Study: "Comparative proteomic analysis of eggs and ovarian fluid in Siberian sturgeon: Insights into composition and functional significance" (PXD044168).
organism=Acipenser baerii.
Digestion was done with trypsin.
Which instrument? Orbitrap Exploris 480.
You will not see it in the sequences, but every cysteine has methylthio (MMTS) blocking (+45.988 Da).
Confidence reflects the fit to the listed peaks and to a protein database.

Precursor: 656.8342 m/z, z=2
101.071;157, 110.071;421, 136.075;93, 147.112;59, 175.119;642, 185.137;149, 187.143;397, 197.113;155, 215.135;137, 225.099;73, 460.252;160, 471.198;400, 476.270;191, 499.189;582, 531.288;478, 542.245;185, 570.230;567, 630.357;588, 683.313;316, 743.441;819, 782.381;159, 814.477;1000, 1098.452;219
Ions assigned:
m/z 175.12: y1 +R
m/z 460.25: y4 +GID
m/z 531.29: y5 +A
m/z 630.36: y6 +V
m/z 743.44: y7 +L
m/z 814.48: y8 +A
m/z 476.27: y9++ +H
m/z 499.19: b4
m/z 570.23: b5 +A
m/z 683.31: b6 +L
m/z 782.38: b7 +V
m/z 471.20: a4
m/z 225.10: int(SH)
m/z 101.07: immonium Q
m/z 110.07: immonium H
m/z 136.08: immonium Y
Peptide: (-17.03)-QYSHALVAGIDR
Confidence: almost certain
Competing matches: none
Modifications: cyclisation to pyroglutamate on the N-terminus
Molecular formula: C58H89N17O18
Calculated monoisotopic mass: 1311.6571 Da
Mass error: -2.5 ppm
Share of listed intensity explained: 84%
Backbone bonds with an ion: 7 of 11